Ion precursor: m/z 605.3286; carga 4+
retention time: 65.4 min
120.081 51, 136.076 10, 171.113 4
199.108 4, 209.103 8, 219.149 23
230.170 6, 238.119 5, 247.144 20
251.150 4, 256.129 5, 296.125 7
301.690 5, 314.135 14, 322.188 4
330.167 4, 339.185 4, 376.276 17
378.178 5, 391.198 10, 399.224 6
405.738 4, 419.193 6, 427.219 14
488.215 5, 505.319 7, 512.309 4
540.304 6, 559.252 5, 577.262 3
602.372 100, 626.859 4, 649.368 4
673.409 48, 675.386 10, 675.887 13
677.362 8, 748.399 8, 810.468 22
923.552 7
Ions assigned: F immonium at 120.081; Y immonium at 136.076; internal-PT-CO at 171.113; internal-PT at 199.108; internal-HA at 209.103; a(2) at 219.149; tag ion at 230.170; internal-PTG-H2O at 238.119; b(2) at 247.144; internal-LH at 251.150; internal-PTG at 256.129; internal-PSE-H2O at 296.125; y(3) 2+ at 301.690; internal-PSE at 314.135; internal-LHA at 322.188; internal-SEI at 330.167; y(1) at 376.276; y(5) 2+ at 405.738; internal-PTGY at 419.193; internal-PSEI at 427.219; y(2) at 505.319; internal-PSEIL at 540.304; internal-PTGYSA at 577.262; y(3) at 602.372; y(9) 2+ at 626.859; y(4) at 673.409; y(10) 2+ at 675.386; y(10) 2+ isotope at 675.887; internal-PSEILH at 677.362; y(5) at 810.468; y(6) at 923.552
Proposed peptide: VFVPTGYSAFPSEILHAPEK(+229.16)
Probability: 0.90
Close rivals: n/a
Mods: a TMT 6/10/11-plex tag on K20
Molecular formula: C112[13C]4H173N24[15N]O31
Calculated mass: 2417.2834 Da
Error: +0.8 ppm
Matched intensity: 90%
Cleavages seen: 9 of 19
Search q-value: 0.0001
Protein match: Epoxide hydrolase 1 (Ephx1, Q9D379)
Residues: 392-411
Protein's organism: Mus musculus
Residues whose order the peaks leave open: V1-F2, V3-F10, S12-I14

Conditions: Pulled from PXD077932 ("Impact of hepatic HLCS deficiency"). The specimen is from Mus musculus. Proteins were subjected to digestion with trypsin. Instrument: Orbitrap Fusion Lumos (fragmentation by HCD).